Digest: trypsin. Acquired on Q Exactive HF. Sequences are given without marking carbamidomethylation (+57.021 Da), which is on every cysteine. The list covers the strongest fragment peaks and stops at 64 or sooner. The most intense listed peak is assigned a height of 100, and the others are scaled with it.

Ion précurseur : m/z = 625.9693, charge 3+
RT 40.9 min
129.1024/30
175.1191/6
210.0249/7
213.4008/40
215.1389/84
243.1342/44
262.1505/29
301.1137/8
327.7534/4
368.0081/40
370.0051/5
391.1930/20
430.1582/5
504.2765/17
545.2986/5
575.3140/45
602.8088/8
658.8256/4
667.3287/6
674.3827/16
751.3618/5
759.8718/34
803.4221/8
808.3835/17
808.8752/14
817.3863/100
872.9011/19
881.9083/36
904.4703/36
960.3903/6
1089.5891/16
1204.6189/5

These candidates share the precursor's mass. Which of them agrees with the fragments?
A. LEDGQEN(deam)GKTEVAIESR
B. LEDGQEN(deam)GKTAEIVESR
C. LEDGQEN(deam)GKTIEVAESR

The answer is LEDGQEN(deam)GKTEVAIESR, option A. b and y ions matched in the spectrum: 17 for A, 14 for B and 14 for C.

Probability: 99%
Matched peaks: y1 175.1191, a2 215.1389, b2 243.1342, y2 262.1505, int DGQ 301.1137, y3 391.1930, int EDGQ 430.1582, y4 504.2765, y10++ 545.2986, y5 575.3140, y11++ 602.8088, y12-NH3++ 658.8256, y12++ 667.3287, y6 674.3827, y14-NH3++ 751.3618, y14++ 759.8718, y7 803.4221, y15-H2O++ 808.3835, y15-NH3++ 808.8752, y15++ 817.3863, y16-H2O++ 872.9011, y16++ 881.9083, y8 904.4703, y10 1089.5891, y11 1204.6189